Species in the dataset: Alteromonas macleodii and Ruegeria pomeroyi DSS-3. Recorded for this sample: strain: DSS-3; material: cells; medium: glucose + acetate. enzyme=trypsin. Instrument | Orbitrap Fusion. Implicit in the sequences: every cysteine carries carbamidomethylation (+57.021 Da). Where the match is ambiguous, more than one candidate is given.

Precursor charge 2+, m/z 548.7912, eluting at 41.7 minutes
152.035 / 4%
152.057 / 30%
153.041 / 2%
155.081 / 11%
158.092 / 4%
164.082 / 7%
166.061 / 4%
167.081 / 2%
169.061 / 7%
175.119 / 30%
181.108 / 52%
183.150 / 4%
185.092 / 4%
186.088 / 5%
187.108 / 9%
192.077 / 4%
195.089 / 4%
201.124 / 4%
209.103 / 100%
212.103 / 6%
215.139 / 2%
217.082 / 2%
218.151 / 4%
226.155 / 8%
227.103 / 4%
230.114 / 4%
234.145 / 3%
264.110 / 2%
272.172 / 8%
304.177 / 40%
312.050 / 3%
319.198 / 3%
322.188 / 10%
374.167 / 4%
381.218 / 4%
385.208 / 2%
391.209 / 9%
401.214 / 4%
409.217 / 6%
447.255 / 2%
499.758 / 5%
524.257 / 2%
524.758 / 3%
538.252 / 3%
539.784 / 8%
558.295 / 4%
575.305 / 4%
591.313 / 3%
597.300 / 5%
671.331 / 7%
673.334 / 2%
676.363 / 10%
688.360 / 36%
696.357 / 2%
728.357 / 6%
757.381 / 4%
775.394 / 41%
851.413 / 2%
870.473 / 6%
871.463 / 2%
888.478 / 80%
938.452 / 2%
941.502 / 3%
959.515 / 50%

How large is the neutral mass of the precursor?
With 1.00728 as the proton mass, (m/z − 1.00728) × 2 = 1095.568 Da.

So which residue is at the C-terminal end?
Arginine (R).

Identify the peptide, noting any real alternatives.
HALSPSLSER
Confidence: 99%

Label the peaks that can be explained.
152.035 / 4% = ?
152.057 / 30% = ?
153.041 / 2% = ?
155.081 / 11% = ?
158.092 / 4% = y1-17
164.082 / 7% = ?
166.061 / 4% = ?
167.081 / 2% = internal SP-18
169.061 / 7% = ?
175.119 / 30% = y1
181.108 / 52% = a2
183.150 / 4% = ?
185.092 / 4% = internal SP
186.088 / 5% = ?
187.108 / 9% = ?
192.077 / 4% = ?
195.089 / 4% = ?
201.124 / 4% = internal LS
209.103 / 100% = b2
212.103 / 6% = ?
215.139 / 2% = ?
217.082 / 2% = internal SE
218.151 / 4% = ?
226.155 / 8% = ?
227.103 / 4% = ?
230.114 / 4% = ?
234.145 / 3% = ?
264.110 / 2% = ?
272.172 / 8% = ?
304.177 / 40% = b3-18
312.050 / 3% = ?
319.198 / 3% = ?
322.188 / 10% = b3
374.167 / 4% = y3-17
381.218 / 4% = ?
385.208 / 2% = internal LSPS
391.209 / 9% = b4-18
401.214 / 4% = ?
409.217 / 6% = b4
447.255 / 2% = ?
499.758 / 5% = ?
524.257 / 2% = ?
524.758 / 3% = ?
538.252 / 3% = ?
539.784 / 8% = precursor-18^2
558.295 / 4% = ?
575.305 / 4% = ?
591.313 / 3% = y5
597.300 / 5% = ?
671.331 / 7% = y6-17
673.334 / 2% = ?
676.363 / 10% = ?
688.360 / 36% = y6
696.357 / 2% = ?
728.357 / 6% = ?
757.381 / 4% = y7-18
775.394 / 41% = y7
851.413 / 2% = ?
870.473 / 6% = y8-18
871.463 / 2% = ?
888.478 / 80% = y8
938.452 / 2% = ?
941.502 / 3% = y9-18
959.515 / 50% = y9